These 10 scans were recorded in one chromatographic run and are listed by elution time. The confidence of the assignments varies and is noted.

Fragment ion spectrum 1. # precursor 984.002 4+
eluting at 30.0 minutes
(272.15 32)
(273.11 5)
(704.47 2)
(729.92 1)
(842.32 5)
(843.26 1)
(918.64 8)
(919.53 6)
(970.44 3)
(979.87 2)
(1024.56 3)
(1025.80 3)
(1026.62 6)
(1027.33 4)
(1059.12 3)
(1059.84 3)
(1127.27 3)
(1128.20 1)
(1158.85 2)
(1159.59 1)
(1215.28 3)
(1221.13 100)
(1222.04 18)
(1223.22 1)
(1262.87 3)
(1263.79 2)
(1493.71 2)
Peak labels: 272.15 y2; 842.32 y24+++; 918.64 y26+++; 979.87 y17++; 1024.56 b10; 1262.87 y24++
Likeliest peptide: MVARPTEAPAPGQTPPAAAASRPGSKPQWHKPSDADPR via the M+2 peak
Match confidence: 90%
Modified residues: none | Source protein: Rap guanine nucleotide exchange factor 2 (Rapgef2, Q8CHG7) | Protein's organism: Mus musculus | Stretches of unproven order: M1-A10, P11-G12, Q13-T14, P15-S21, R22-D36, P37-R38

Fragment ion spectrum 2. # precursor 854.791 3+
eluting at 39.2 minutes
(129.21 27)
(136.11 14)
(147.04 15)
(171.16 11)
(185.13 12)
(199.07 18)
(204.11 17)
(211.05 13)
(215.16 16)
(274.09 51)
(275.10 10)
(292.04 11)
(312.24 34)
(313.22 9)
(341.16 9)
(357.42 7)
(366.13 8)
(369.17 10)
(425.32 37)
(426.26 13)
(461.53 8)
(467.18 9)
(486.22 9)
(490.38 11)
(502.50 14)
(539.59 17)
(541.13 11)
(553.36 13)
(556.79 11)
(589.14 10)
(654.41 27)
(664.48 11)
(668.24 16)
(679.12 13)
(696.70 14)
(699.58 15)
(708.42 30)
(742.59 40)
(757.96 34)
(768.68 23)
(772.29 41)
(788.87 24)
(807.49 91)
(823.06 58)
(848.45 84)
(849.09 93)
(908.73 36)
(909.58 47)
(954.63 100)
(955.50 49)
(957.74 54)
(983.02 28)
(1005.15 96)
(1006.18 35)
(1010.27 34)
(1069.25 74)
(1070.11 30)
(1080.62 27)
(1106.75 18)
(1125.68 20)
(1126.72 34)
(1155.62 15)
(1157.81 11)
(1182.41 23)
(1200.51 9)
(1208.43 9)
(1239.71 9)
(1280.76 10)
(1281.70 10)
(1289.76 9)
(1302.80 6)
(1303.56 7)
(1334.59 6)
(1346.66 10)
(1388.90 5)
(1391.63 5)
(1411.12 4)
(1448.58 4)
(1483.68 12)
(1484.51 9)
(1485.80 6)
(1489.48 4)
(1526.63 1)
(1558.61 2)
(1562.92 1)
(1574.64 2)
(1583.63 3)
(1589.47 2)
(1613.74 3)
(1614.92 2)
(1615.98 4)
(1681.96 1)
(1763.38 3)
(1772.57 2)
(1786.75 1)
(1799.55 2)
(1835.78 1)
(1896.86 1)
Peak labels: 129.21 y1-H2O; 147.04 y1; 171.16 a2; 199.07 b2; 312.24 b3; 357.42 y6++; 425.32 b4; 426.26 b4 13C; 490.38 b9++; 553.36 b5; 654.41 b6; 742.59 y14++; 848.45 parent-H2O+++; 954.63 y18++; 1005.15 y19++; 1069.25 y20++; 1125.68 y21++; 1157.81 b11-H2O; 1182.41 y22++; 1200.51 y11; 1208.43 b23++; 1483.68 y14; 1484.51 y14 13C; 1485.80 b15-H2O; 1615.98 b16-NH3; 1681.96 y16
Likeliest peptide: TPIIKTPEVVPSVAAEESHRGSEK via the M+1 peak
Match confidence: 99%
Modified residues: none | Source protein: Ankyrin-2 (Ank2, Q8C8R3) | Protein's organism: Mus musculus | Stretches of unproven order: T1-P2, P7-E8, P11-V13, A14-S18, H19-E23

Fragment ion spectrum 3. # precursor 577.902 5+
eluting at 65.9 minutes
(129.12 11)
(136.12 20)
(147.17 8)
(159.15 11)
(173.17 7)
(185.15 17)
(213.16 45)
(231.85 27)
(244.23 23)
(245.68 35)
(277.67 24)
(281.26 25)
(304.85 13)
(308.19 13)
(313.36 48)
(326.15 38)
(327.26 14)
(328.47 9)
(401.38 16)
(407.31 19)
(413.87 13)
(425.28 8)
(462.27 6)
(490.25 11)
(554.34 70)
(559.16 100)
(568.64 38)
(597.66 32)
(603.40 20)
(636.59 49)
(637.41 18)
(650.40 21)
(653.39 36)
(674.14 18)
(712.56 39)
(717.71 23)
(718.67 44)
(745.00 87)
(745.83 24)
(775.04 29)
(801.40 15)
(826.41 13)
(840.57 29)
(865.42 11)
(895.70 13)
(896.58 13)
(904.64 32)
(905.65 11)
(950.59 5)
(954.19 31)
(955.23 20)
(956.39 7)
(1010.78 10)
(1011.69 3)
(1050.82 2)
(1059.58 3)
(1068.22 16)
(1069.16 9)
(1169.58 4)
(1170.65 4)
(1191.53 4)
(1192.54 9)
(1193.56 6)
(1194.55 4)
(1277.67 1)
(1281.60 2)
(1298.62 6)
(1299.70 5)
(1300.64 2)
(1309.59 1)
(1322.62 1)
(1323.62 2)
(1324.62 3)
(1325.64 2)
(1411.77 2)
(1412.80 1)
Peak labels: 129.12 y1-H2O; 147.17 y1; 277.67 b5++; 308.19 b3; 407.31 b4; 413.87 y7++; 490.25 b9++; 554.34 b5; 603.40 b11++ or y15+++; 636.59 y16+++; 653.39 b6; 674.14 y17+++; 712.56 y18+++; 745.00 y19+++; 775.04 y13++; 826.41 y7; 840.57 y14++; 865.42 b8; 895.70 y15-H2O++; 904.64 y15++; 950.59 a9; 954.19 y16++; 1010.78 y17++; 1068.22 y18++; 1169.58 y10; 1298.62 y11; 1299.70 y11 13C; 1411.77 y12; 1412.80 y12 13C
Likeliest peptide: GLHVM[+15.9949]VPDIVQMHIETLEAVHRESK via the M+1 peak
Match confidence: 99%
Modified residues: oxidation on M5 | Source protein: Myotubularin-related protein 5 (Sbf1, Q6ZPE2) | Protein's organism: Mus musculus | Stretches of unproven order: G1-H3, T16-E18, A19-S24

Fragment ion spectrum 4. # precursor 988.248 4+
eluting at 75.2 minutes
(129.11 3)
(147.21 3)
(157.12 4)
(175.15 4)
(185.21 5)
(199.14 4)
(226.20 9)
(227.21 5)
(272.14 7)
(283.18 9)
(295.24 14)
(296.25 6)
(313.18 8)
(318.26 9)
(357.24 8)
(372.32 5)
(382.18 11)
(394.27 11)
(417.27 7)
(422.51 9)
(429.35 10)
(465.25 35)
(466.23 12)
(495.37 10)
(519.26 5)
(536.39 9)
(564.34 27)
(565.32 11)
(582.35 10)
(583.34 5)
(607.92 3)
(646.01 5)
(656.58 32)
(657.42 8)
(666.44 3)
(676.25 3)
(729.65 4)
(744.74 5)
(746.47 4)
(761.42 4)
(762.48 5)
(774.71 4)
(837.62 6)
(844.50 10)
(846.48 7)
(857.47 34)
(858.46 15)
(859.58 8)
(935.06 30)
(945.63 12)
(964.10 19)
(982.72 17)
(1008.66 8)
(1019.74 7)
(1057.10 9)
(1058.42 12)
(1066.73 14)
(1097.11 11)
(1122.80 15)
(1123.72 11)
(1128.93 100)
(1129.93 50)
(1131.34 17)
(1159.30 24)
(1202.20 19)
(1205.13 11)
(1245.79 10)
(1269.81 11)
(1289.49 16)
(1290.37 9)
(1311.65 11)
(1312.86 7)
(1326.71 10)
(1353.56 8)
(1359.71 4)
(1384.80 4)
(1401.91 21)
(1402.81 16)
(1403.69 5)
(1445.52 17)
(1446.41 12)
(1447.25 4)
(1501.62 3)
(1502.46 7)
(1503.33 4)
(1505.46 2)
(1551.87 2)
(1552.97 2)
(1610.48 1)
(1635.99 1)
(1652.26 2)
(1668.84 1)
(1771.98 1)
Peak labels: 129.11 y1-H2O; 147.21 y1; 295.24 b2; 357.24 y3; 394.27 b3; 429.35 y8++; 465.25 b4; 466.23 b4 13C; 536.39 a5; 564.34 b5; 565.32 b5 13C; 846.48 b8; 857.47 y8; 858.46 y8 13C; 935.06 y29+++; 945.63 b9; 964.10 y30+++; 1008.66 y20++; 1057.10 y21-H2O++; 1058.42 b10; 1128.93 y35+++; 1202.20 y25++; 1245.79 y26++; 1289.49 y27++; 1353.56 y28++ or b13-NH3; 1359.71 y13; 1401.91 y29++; 1445.52 y30++; 1501.62 y31++
Likeliest peptide: FFVAVPGQVISPQSSSGGADLTADKAGSSAQEPSSQTPLK via the M+3 peak
Match confidence: 40%
Other possibilities: FFVAVPGQVISPQSSSGGADLTADKAGSSAQEPSSQ[+0.9840]TPLK via the M+2 peak (35%); FFVAVPGQVISPQ[+0.9840]SSSGGADLTADKAGSSAQEPSSQTPLK via the M+2 peak (10%); FFVAVPGQVISPQSSSGGADLTADKAGSSAQ[+0.9840]EPSSQTPLK via the M+2 peak (5%)
Source protein: C-Jun-amino-terminal kinase-interacting protein 4 (Spag9, Q58A65) | Protein's organism: Mus musculus

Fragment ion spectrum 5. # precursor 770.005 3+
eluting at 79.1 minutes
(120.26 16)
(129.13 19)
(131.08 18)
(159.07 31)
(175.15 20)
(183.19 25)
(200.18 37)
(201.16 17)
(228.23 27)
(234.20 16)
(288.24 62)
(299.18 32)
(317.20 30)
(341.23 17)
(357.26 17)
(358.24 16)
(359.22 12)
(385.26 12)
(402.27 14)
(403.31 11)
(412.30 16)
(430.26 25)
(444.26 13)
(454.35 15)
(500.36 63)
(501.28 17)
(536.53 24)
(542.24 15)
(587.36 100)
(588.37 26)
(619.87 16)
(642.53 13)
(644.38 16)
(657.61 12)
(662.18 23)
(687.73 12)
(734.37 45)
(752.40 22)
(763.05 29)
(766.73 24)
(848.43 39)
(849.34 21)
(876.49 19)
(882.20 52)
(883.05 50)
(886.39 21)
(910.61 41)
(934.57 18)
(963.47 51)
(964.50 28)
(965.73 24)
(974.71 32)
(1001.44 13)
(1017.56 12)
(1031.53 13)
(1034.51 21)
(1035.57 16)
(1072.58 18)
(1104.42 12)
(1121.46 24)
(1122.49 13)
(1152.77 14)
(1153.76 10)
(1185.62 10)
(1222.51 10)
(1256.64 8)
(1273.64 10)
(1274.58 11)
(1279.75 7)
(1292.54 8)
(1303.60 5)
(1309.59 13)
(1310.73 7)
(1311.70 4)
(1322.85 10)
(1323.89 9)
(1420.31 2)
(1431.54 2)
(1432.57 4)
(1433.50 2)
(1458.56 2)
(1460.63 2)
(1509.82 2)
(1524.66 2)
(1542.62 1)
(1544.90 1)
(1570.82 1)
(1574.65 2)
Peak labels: 131.08 a2; 159.07 b2; 175.15 y1; 288.24 y2; 299.18 b4-H2O; 317.20 b4; 385.26 y3-H2O; 402.27 a5; 412.30 b5-H2O; 430.26 b5; 500.36 y4; 501.28 y4 13C; 587.36 y5; 588.37 y5 13C; 734.37 y6; 848.43 y7; 849.34 y7 13C; 886.39 b9; 963.47 y8; 964.50 y8 13C; 1017.56 y9-NH3; 1034.51 y9; 1035.57 y9 13C; 1121.46 y10; 1122.49 y10 13C; 1222.51 y11; 1256.64 b13-H2O; 1274.58 b13; 1292.54 y12-NH3; 1309.59 y12; 1310.73 y12 13C; 1432.57 a15; 1460.63 b15; 1509.82 y14; 1574.65 b16
Likeliest peptide: SASAISS[+79.9663]DSISTSADNFSPDLR
Match confidence: 65%
Other possibilities: SASAISSDS[+79.9663]ISTSADNFSPDLR (20%); SASAIS[+79.9663]SDSISTSADNFSPDLR (10%)
Source protein: Phosphatidylinositol-3,5-bisphosphate 3-phosphatase MTMR2 (Mtmr2, Q9Z2D1) | Protein's organism: Mus musculus

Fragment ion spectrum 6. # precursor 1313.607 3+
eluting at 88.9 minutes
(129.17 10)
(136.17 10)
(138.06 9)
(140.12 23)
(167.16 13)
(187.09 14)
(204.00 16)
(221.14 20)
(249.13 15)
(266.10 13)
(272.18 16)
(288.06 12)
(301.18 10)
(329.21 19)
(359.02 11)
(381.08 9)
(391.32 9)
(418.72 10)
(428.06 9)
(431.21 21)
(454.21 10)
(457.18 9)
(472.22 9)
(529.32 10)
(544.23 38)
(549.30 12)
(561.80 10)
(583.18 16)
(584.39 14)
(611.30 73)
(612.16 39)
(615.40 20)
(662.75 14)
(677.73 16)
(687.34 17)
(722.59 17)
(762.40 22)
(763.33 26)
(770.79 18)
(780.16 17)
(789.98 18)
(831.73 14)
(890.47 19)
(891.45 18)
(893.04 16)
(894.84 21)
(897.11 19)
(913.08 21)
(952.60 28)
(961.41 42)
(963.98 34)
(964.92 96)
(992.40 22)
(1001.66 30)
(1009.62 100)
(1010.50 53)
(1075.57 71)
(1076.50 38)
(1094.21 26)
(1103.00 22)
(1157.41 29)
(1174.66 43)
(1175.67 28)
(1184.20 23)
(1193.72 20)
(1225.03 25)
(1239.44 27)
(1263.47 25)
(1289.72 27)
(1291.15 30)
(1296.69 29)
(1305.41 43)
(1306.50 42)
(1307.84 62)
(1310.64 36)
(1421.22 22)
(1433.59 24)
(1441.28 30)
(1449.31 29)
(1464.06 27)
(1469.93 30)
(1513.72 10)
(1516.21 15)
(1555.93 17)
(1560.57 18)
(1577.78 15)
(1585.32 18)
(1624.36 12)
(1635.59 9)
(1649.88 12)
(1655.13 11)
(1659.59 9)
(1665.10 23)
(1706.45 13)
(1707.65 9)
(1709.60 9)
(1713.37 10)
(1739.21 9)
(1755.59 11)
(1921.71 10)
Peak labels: 136.17 imm(Y); 272.18 y2; 329.21 y3; 391.32 b3; 431.21 b4-NH3; 457.18 y4; 544.23 y5; 611.30 b5; 612.16 b5 13C; 615.40 y6; 662.75 b11++; 762.40 y7; 780.16 b13++; 890.47 y8; 897.11 b15++; 961.41 y9; 1009.62 y19++ or b17++; 1075.57 y10; 1076.50 y10 13C; 1103.00 b19++; 1174.66 y11; 1175.67 y11 13C; 1193.72 b10; 1289.72 y34+++; 1305.41 y12; 1306.50 y12 13C; 1307.84 y24++
Likeliest peptide: AYRGYPPMEQMFSFSQPSVNEDAMVNAQFASQGPR via the M+1 peak
Match confidence: 70%
Other possibilities: AYRGYPPMEQMFSFSQ[+0.9840]PSVNEDAMVNAQFASQGPR (10%); anything else (20%)

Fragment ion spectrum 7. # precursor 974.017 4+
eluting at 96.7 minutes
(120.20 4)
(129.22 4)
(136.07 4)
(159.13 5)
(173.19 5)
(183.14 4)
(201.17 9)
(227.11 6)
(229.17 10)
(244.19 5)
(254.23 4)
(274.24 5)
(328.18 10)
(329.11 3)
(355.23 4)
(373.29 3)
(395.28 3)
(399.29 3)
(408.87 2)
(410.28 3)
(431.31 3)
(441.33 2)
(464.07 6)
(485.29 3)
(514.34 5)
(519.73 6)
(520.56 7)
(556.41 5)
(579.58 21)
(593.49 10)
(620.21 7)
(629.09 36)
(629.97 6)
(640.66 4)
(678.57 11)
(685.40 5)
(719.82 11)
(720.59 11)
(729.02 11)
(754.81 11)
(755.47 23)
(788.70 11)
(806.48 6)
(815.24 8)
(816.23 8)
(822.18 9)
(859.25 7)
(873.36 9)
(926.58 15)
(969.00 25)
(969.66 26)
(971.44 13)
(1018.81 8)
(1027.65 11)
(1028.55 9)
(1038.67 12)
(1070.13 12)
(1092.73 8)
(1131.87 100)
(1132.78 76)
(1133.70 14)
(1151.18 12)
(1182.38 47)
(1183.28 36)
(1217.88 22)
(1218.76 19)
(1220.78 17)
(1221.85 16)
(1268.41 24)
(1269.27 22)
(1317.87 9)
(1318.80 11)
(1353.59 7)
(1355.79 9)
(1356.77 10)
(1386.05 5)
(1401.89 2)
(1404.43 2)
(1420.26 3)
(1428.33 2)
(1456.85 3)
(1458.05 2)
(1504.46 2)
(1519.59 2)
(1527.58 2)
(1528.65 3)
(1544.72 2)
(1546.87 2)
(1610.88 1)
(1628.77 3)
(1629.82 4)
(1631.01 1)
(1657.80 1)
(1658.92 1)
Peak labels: 120.20 imm(F); 136.07 imm(Y); 201.17 a2; 229.17 b2; 328.18 b3; 431.31 y3; 441.33 b4; 464.07 y8++; 514.34 y9++; 593.49 b10++; 629.09 b11++; 678.57 b12++; 729.02 b13++; 754.81 y20+++; 788.70 y21+++; 815.24 b15++; 926.58 y8; 969.00 parent-H2O++++; 1018.81 y18++; 1027.65 y9; 1028.55 y9 13C; 1038.67 b9; 1131.87 y20++; 1182.38 y21++; 1217.88 y22++; 1268.41 y23++; 1317.87 y24++; 1355.79 b12; 1456.85 b13; 1458.05 b13 13C; 1544.72 y14; 1628.77 b15
Likeliest peptide: EVVIQAIREFAVTATPEQYSLCEVSVTPEGVIKQR via the M+3 peak
Match confidence: 95%
Modified residues: none | Source protein: Rap guanine nucleotide exchange factor 2 (Rapgef2, Q8CHG7) | Protein's organism: Mus musculus | Stretches of unproven order: E1-V2, Q5-E9, P16-E17, Q18-L21, C22-V26, P28-I32, K33-R35

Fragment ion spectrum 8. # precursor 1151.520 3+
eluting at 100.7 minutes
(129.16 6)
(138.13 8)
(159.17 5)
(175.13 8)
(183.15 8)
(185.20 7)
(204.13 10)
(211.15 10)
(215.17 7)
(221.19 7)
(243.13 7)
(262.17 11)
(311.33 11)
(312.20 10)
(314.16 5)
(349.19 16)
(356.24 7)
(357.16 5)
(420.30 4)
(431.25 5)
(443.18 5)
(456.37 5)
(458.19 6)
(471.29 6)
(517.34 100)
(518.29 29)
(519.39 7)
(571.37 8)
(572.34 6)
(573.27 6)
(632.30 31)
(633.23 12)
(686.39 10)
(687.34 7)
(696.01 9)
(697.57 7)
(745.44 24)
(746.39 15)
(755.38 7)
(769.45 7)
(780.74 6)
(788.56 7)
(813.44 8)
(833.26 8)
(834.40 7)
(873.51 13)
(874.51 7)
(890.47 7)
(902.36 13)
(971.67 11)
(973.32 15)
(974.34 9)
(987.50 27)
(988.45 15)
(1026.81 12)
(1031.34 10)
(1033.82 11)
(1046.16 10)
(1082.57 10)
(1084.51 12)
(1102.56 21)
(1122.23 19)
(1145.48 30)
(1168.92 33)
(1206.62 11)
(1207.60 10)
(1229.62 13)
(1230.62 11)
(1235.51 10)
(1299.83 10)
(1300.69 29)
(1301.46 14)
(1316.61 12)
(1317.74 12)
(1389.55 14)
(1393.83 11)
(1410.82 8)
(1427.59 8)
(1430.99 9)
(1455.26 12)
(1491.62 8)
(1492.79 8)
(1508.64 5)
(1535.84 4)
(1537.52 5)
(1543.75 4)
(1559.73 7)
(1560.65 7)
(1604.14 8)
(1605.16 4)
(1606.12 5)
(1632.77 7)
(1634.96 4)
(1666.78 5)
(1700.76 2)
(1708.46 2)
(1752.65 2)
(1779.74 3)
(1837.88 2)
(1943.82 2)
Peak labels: 175.13 y1; 262.17 y2; 349.19 y3; 420.30 y4; 458.19 b5; 517.34 y5; 518.29 y5 13C; 571.37 b6; 632.30 y6; 633.23 y6 13C; 686.39 b7; 745.44 y7; 746.39 y7 13C; 833.26 b16++; 873.51 y8; 874.51 y8 13C; 902.36 b9; 973.32 b10; 974.34 b10 13C; 987.50 y9; 988.45 y9 13C; 1031.34 y18++; 1082.57 y10-H2O; 1084.51 b11-H2O; 1102.56 b11 or b21-H2O++; 1229.62 y11; 1230.62 y11 13C; 1316.61 y12; 1317.74 y12 13C; 1389.55 b14; 1427.59 y13-NH3; 1508.64 a15; 1559.73 y14; 1560.65 y14 13C; 1632.77 y30-H2O++
Likeliest peptide: APSSDLDTDAEGDDFELLDQSELNQLDPASSR via the M+2 peak
Match confidence: 98%
Modified residues: none | Source protein: Reticulophagy regulator 3 (Retreg3, Q9CQV4) | Protein's organism: Mus musculus | Stretches of unproven order: A1-D5, T8-D9, E11-D14, F15-E16, D19-Q20, E22-L23

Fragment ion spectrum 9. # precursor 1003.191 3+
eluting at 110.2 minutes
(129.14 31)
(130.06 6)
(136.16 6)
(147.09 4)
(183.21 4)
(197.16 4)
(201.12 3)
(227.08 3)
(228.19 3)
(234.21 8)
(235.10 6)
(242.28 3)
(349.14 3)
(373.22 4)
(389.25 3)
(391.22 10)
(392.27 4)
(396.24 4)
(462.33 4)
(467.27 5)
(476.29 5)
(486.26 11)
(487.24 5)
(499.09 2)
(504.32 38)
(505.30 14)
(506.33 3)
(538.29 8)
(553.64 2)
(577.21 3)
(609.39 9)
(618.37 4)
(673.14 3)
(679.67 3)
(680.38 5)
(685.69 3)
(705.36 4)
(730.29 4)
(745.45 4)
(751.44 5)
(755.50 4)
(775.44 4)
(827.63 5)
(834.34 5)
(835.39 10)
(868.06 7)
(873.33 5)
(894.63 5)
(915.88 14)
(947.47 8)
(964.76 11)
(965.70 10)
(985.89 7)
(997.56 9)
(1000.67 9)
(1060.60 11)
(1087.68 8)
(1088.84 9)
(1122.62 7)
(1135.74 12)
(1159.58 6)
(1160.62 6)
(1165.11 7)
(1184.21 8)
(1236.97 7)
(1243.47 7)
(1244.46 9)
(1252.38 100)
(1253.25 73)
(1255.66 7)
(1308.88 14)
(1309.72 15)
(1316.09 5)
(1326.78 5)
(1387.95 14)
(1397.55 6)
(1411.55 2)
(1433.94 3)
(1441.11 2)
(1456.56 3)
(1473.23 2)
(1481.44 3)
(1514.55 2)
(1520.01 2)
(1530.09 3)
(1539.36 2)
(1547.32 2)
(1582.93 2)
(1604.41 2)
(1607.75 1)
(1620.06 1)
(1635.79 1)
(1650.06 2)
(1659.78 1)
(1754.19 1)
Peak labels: 129.14 y1-H2O; 136.16 imm(Y); 147.09 y1; 234.21 y2; 349.14 y3; 373.22 b3-H2O; 391.22 b3; 462.33 y4; 476.29 a4; 486.26 b4-H2O; 504.32 b4; 505.30 b4 13C; 577.21 y5; 609.39 b10-H2O++; 618.37 b10++; 705.36 y6; 834.34 y7; 835.39 y21+++; 868.06 b14++; 947.47 y8; 1060.60 y9; 1159.58 y10; 1252.38 y21++; 1308.88 y22++
Likeliest peptide: DFKLPEYDLNIEEQLVLIEKDIDSK via the M+1 peak
Match confidence: 85%
Other possibilities: DFKLPEYDLN[+0.9840]IEEQLVLIEKDIDSK (15%)
Modified residues: none | Source protein: Erbin (Erbin, Q80TH2) | Protein's organism: Mus musculus | Stretches of unproven order: D1-K3, P5-N10, I11-Q14

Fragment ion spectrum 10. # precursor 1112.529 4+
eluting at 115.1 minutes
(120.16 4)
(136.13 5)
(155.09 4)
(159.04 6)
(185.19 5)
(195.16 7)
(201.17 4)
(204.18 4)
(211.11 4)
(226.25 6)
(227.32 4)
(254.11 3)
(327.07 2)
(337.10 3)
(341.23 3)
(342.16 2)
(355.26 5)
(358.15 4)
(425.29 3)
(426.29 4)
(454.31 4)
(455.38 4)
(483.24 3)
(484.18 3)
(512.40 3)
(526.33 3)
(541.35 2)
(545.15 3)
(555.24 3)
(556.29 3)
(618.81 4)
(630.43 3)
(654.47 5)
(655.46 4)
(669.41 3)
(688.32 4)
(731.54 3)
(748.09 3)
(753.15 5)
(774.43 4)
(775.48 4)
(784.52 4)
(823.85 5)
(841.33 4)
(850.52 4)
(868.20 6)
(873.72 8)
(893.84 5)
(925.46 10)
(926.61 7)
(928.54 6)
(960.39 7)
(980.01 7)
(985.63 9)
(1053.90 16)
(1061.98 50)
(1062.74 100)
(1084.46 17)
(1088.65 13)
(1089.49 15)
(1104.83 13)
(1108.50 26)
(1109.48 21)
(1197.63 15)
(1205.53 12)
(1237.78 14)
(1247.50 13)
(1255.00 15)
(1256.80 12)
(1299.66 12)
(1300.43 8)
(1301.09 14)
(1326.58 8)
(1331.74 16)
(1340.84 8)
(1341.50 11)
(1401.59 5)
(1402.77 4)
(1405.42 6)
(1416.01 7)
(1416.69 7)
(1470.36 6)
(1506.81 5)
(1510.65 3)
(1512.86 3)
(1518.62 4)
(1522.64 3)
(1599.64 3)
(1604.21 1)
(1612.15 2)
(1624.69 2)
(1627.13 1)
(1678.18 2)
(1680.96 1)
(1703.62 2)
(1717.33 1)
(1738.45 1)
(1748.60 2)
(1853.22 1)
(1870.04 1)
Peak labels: 120.16 imm(F); 136.13 imm(Y); 159.04 imm(W); 201.17 b2; 355.26 b4; 425.29 y3; 454.31 b5; 526.33 y4; 555.24 b6; 654.47 y5; 850.52 y7-H2O; 925.46 y8; 926.61 y8 13C; 1062.74 y17++; 1088.65 y9; 1237.78 b12-NH3; 1255.00 y31+++; 1299.66 y21++
Likeliest peptide: LSPGVTQFAYSCVQEHVVWSTPQFWEAMFYGDVQTHIR via the M+3 peak
Match confidence: 50%
Other possibilities: LSPGVTQFAYSCVQ[+0.9840]EHVVWSTPQFWEAMFYGDVQTHIR via the M+2 peak (25%); LSPGVTQ[+0.9840]FAYSCVQEHVVWSTPQFWEAMFYGDVQTHIR via the M+2 peak (10%)
Source protein: Myotubularin-related protein 5 (Sbf1, Q6ZPE2) | Protein's organism: Mus musculus

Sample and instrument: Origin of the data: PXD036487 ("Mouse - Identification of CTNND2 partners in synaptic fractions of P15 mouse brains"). Species of origin: Mus musculus. Recorded for this sample: strain: Swiss; material: brain synaptic membrane fraction; time: postnatal day 15. Enzyme: trypsin. Tandem mass spectra were obtained on Orbitrap Fusion by means of HCD fragmentation. Fragment m/z values are accurate only to about 0.5.